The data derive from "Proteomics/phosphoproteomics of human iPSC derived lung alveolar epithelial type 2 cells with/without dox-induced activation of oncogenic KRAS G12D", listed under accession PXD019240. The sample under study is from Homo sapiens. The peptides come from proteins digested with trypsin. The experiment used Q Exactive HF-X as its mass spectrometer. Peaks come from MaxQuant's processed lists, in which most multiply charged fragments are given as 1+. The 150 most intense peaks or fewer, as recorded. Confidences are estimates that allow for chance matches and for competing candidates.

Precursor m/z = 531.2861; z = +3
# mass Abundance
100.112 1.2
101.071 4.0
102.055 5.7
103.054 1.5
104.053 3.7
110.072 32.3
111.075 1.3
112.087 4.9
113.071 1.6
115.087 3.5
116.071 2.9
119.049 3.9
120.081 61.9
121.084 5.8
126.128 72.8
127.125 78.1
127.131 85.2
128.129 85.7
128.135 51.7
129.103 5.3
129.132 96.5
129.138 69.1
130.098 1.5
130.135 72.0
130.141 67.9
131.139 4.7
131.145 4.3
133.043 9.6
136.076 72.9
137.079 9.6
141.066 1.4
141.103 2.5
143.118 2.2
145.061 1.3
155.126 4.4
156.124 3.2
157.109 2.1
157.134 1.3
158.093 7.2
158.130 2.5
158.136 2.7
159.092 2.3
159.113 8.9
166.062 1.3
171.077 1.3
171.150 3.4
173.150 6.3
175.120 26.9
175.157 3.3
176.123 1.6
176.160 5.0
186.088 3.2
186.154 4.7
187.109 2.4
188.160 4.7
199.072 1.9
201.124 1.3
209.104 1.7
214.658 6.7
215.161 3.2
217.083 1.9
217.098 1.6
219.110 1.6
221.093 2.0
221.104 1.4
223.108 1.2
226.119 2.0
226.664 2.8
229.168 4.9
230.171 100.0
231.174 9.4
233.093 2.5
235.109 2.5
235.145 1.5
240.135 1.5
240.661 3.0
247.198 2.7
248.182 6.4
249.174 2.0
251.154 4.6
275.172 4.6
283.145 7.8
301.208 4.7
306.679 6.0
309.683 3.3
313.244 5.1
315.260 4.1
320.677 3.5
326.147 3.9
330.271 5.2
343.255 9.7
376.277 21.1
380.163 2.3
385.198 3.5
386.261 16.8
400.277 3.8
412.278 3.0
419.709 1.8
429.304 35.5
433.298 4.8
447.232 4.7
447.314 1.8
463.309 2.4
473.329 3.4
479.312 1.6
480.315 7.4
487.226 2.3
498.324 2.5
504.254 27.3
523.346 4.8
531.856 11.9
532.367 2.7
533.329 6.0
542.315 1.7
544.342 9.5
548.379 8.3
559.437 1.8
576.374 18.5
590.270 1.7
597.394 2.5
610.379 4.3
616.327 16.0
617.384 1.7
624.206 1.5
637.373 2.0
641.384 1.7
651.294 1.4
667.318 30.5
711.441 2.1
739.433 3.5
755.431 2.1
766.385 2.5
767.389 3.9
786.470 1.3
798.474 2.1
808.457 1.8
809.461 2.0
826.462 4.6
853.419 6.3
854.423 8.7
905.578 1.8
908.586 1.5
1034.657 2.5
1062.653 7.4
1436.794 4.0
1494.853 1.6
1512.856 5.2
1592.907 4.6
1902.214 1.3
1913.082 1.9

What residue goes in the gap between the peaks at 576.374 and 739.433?
gap=163.059; residue=tyrosine (Y); residue mass=163.063

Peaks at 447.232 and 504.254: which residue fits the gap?
Subtraction gives 57.022, which matches the residue mass of glycine (G) (57.021).

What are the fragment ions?
101.071 imm(Q)
112.087 imm(R-17)
120.081 imm(F)
121.084 imm(F) M+1
126.128 reporter
127.125 reporter
127.131 reporter
128.129 reporter
128.135 reporter
129.132 reporter
129.138 reporter
130.135 reporter
130.141 reporter
131.139 reporter
131.145 reporter
136.076 imm(Y)
137.079 imm(Y) M+1
157.109 y1-18
158.093 y1-17
175.120 y1
176.123 y1 M+1
230.171 whole tag
231.174 whole tag M+1
412.278 b2-17
429.304 b2
447.232 y4
487.226 y5-17
504.254 y5
548.379 a3
576.374 b3
667.318 y6
711.441 a4
739.433 b4
755.431 internal-K[TMT6plex]FYS
766.385 y7
798.474 a5
808.457 b5-18
826.462 b5
853.419 y8

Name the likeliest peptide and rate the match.
AK[TMT6plex]FYSVYGSGQR [99%]

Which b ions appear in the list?
b2, b3, b4 and b5.

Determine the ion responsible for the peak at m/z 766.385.
Peak m/z 766.385 -> y7: the last 7 residues (VYGSGQR), charge 1+.

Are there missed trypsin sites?
1, on the C-terminal side of K2.

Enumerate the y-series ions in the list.
y1, y4, y5, y6, y7 and y8.